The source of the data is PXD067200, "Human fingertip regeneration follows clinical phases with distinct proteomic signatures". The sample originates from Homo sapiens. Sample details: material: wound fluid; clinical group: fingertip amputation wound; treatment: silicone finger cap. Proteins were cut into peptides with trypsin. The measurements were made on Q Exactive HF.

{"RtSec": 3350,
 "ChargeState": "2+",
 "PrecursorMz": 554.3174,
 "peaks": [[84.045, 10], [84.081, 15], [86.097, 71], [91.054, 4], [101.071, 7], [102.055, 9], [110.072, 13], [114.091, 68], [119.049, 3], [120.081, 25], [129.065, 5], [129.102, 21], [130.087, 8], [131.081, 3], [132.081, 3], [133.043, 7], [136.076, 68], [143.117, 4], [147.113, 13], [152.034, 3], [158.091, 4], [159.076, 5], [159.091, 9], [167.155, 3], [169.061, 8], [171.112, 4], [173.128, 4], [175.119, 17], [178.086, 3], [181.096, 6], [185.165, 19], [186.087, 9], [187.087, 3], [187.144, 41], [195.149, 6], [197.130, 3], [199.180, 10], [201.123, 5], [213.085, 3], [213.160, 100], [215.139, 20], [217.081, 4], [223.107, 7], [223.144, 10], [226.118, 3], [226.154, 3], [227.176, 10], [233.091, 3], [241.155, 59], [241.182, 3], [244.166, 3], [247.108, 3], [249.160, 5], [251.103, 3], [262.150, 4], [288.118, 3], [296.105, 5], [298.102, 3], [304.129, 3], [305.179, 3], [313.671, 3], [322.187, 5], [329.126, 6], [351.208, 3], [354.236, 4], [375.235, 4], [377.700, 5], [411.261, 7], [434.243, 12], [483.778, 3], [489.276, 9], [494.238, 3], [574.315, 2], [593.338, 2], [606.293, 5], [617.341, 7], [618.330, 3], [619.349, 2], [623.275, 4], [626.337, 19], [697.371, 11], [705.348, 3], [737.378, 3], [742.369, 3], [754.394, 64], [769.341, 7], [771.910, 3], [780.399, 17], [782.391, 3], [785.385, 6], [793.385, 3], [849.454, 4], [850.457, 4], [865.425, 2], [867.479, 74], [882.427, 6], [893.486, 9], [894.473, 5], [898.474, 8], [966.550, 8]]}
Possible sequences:
* (ac)-VVLGAHNLSR | 75%
Assignments:
ion	m/z
a2+	213.160
y8+	867.479
Imm-L/I	86.097
a1+	114.091
y7+	754.394
b2+	241.155
y5+	626.337
y1+	175.119
Imm-H	110.072
y8++	434.243
y6+	697.371
b2-H2O+	223.144
y4+	489.276
y9+	966.550
b4+	411.261
int GA-CO	101.071
y7++	377.700
int GA	129.065
int LS	201.123
int LS-CO	173.128
y8-NH3+	850.457
int LG	171.112
int LG-CO	143.117
y3+	375.235
y1-NH3+	158.091
y2+	262.150
b3+	354.236
y5++	313.671
y9++	483.778
y7-NH3+	737.378
b6+	619.349